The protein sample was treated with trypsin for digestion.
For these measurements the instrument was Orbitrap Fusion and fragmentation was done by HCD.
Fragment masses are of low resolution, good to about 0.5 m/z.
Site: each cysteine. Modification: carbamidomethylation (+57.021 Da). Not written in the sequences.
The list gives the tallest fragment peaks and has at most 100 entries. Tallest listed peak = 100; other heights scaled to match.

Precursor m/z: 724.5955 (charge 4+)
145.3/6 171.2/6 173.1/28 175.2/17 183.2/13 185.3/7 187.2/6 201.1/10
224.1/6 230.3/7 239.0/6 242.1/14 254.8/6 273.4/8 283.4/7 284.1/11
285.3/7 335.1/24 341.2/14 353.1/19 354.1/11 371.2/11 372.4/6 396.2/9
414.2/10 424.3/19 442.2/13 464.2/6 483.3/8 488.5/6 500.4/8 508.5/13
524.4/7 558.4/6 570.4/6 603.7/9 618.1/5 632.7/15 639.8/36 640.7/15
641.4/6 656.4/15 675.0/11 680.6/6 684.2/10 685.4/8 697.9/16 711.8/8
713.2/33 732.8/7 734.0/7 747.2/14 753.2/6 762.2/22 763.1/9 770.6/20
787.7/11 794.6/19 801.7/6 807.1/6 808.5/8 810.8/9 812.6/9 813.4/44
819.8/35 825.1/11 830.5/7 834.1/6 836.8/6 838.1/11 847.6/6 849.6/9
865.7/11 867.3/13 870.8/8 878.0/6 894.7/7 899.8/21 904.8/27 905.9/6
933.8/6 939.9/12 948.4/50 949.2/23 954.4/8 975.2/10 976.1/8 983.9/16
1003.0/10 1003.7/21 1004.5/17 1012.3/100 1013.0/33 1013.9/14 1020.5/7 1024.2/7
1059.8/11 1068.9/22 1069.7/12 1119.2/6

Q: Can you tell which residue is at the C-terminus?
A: Arginine (R).

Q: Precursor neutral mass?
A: Result 2894.353 Da; calc: (m/z − 1.00728) × 4.

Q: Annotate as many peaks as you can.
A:
y_18++	1012.3
y_16++	948.4
y_10++	639.8
y_13++	819.8
y_19+++	713.2
a_2	173.1
y_15++	904.8
y_19++	1068.9
y_1	175.2
y_17++	983.9
b_5-H2O	442.2
b_2-H2O	183.2
b_4-H2O	371.2
b_3-H2O	284.1
b_2	201.1
y_20++	1119.2
b_8-H2O	641.4

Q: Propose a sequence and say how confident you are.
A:
- EATSAGAATIGASGLDEDMEAIRSEMRR (very strong, 99%)

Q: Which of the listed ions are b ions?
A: b2.

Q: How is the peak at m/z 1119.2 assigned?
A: The peak at m/z 1119.2 is y_20++: the last 20 residues (TIGASGLDEDMEAIRSEMRR), charge 2+.